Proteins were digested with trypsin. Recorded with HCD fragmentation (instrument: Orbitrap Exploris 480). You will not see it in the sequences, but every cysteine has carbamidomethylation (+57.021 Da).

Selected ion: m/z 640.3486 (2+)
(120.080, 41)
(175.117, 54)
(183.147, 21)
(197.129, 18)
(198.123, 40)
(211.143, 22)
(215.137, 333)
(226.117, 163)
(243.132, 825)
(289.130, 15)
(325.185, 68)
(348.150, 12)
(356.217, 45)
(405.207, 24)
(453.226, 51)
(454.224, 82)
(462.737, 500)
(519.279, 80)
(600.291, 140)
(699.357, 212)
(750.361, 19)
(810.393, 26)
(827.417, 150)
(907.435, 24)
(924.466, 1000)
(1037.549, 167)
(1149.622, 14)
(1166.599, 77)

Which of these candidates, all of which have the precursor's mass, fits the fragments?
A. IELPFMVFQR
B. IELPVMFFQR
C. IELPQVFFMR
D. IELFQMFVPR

The answer is C, IELPQVFFMR. b and y ions matched: 9 for A, 9 for B, 12 for C and 8 for D.

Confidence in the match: 99%
Matched peaks: 175.117 y1 +R, 453.226 y3 +FM, 600.291 y4 +F, 699.357 y5 +V, 827.417 y6 +Q, 924.466 y7 +P, 462.737 y7++, 1037.549 y8 +L, 519.279 y8++, 1166.599 y9 +E, 243.132 b2 +IE, 356.217 b3 +L, 289.130 y2-NH3, 810.393 y6-NH3, 907.435 y7-NH3, 454.224 y7-NH3++, 215.137 a2, 183.147 int(LP-CO), 198.123 int(PQ-CO), 211.143 int(LP), 226.117 int(PQ), 325.185 int(PQV), 750.361 int(PQVFFM), 120.080 imm F